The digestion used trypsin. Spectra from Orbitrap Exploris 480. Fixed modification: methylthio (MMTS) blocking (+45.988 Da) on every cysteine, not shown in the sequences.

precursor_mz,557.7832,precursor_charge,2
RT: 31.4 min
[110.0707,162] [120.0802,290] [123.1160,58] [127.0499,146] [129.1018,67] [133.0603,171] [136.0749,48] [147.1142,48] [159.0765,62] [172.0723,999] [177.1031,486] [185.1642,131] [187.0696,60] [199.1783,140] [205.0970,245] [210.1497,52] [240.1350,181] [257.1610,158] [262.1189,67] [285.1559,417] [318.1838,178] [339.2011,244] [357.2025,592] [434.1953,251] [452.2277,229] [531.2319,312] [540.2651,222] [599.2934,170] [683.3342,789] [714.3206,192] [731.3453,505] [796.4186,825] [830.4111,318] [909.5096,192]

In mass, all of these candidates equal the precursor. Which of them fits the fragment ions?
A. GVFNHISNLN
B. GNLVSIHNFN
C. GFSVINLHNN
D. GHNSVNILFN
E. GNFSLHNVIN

Candidate B. Per candidate, the matched b and y ions number 1 for A, 6 for B, 2 for C, 1 for D and 3 for E.

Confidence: very strong
Peaks accounted for:
110.0707 → immonium H
120.0802 → immonium F
133.0603 → y1
172.0723 → b2
257.1610 → a3
262.1189 → y2-H2O
285.1559 → b3
452.2277 → int. SIHN
531.2319 → y4
714.3206 → y6-NH3
731.3453 → y6
830.4111 → y7